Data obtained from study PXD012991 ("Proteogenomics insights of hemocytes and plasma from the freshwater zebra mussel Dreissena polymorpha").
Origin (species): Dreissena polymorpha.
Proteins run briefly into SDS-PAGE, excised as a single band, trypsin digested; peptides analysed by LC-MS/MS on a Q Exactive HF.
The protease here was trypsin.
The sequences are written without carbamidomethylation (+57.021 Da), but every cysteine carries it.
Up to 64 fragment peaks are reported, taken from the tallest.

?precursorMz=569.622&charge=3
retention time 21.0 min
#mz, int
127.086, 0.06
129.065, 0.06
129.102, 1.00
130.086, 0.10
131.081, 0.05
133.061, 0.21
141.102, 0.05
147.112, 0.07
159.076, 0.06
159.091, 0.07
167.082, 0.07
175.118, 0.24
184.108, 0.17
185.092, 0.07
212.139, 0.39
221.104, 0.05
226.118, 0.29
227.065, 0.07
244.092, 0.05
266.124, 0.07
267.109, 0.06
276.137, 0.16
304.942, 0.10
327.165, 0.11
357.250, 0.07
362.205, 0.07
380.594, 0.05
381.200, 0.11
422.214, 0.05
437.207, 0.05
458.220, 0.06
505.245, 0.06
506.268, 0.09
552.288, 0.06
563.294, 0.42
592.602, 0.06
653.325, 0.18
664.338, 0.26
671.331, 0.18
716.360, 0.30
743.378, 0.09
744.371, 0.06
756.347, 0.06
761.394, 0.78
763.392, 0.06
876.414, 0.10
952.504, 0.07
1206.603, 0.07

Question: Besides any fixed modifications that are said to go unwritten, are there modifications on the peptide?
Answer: Yes; oxidation on M1.

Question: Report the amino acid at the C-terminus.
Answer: It is arginine (R).

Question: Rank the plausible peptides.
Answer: M[Oxidation]KPQTTKDPTGPFSR [secure, 99%]

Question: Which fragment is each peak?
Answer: 175.12 is y1+, 212.14 is b2-CH4SO+, 276.14 is b2+, 327.17 is int. PQT, 381.20 is y7++, 506.27 is y4+, 563.29 is y5+, 664.34 is y6+, 671.33 is int. PQTTKD, 716.36 is y13++, 743.38 is y7-H2O+, 744.37 is y7-NH3+, 761.39 is y7+, 876.41 is y8+, 1206.60 is y11+

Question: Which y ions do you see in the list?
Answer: y1, y4, y5, y6, y7, y8, y11 and y13.